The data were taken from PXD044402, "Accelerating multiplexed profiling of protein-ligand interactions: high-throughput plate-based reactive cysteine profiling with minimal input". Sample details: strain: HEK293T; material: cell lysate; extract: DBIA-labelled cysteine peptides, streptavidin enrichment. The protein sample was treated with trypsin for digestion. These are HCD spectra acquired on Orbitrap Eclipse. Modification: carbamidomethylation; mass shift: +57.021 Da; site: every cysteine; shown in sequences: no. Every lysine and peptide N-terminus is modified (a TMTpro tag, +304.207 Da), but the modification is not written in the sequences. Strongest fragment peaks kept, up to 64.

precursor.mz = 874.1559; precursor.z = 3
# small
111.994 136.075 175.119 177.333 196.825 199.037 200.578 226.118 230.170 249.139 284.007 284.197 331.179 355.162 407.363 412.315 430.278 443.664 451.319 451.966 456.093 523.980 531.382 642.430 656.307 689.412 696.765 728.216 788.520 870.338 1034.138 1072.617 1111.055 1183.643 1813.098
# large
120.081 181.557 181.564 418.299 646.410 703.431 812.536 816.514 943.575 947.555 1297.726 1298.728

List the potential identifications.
{"LLDGLMFQTPQEMGLIVIAAR": "99%"}

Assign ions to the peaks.
175.119 -> y1+; 430.278 -> y4+; 642.430 -> y6+; 812.536 -> y8+; 943.575 -> y9+; 1072.617 -> y10+; 1297.726 -> y12+; 418.299 -> b1+; 531.382 -> b2+; 646.410 -> b3+; 703.431 -> b4+; 816.514 -> b5+; 947.555 -> b6+; 1183.643 -> y11-NH3+; 788.520 -> a5+; 226.118 -> int(PQ); 284.197 -> int(GLI); 355.162 -> int(PQE); 656.307 -> int(PQEMGL); 120.081 -> immonium F; 1298.728 -> y12+ M+1